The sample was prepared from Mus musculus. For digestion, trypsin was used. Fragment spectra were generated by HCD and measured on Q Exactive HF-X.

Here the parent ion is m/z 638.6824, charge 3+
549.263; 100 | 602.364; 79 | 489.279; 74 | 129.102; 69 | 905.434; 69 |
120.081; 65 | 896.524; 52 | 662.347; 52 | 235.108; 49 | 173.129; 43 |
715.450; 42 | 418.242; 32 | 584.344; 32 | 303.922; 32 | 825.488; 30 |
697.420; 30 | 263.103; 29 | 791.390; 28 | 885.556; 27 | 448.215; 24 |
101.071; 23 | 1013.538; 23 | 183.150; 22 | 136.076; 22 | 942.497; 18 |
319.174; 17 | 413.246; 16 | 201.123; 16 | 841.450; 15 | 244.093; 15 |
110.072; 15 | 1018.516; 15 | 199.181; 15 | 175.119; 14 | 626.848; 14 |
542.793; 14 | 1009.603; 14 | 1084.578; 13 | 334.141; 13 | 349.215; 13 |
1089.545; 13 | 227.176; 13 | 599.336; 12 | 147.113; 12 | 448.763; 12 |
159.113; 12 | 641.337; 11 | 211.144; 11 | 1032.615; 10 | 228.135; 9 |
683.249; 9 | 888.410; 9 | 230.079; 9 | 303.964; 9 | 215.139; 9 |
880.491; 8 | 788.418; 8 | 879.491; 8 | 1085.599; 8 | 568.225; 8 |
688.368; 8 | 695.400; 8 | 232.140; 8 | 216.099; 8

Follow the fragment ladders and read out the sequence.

A precursor at m/z 638.6824 with charge 3+ means a neutral mass of 1913.025 Da.

Stepping through the y ions from the C-terminus, beginning from water plus a proton (19.018):
y1 175.119: +156.101 = R
y2 232.140: +57.021 = G
y3 319.174: +87.034 = S
y4 448.215: +129.041 = E
y5 549.263: +101.048 = T
y6 662.347: +113.084 = L/I
y7 791.390: +129.043 = E
y8 905.434: +114.044 = N
y9 1018.516: +113.082 = L/I
y10 1089.545: +71.029 = A
Delta (MH+ - last y): 824.49 = a gap, left open

Start at 1.007 (a proton) and follow the b series from the N-terminus:
b? 584.344: +583.337 = a gap, left open
b? 697.420: +113.076 = L/I
b? 825.488: +128.068 = Q
b? 896.524: +71.036 = A
b? 1009.603: +113.079 = L/I

Putting the steps together: [gap 583.337]LQALNELTESGR. This is not a full sequence. L stands for leucine or isoleucine, which have the same mass.

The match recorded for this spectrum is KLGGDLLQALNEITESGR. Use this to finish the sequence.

- KLGGDL: calculated 583.333, observed 583.337
Peptide mass: 1913.022 Da (calculated).

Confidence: 99%
Explained peaks: y1 = 175.12, y2 = 232.14, y3 = 319.17, y4 = 448.22, y5 = 549.26, y6 = 662.35, y7 = 791.39, y8 = 905.43, y9 = 1018.52, y10 = 1089.55, b6 = 584.34, b7 = 697.42, b7^2 = 349.22, b8 = 825.49, b8^2 = 413.25, b9 = 896.52, b9^2 = 448.76, b10 = 1009.60, b12^2 = 626.85, y4-NH3^2 = 216.10, y8-NH3 = 888.41, b9-NH3 = 879.49, int. LGG = 228.14, int. GGD = 230.08, immonium Q = 101.07, b9-NH3 13C = 880.49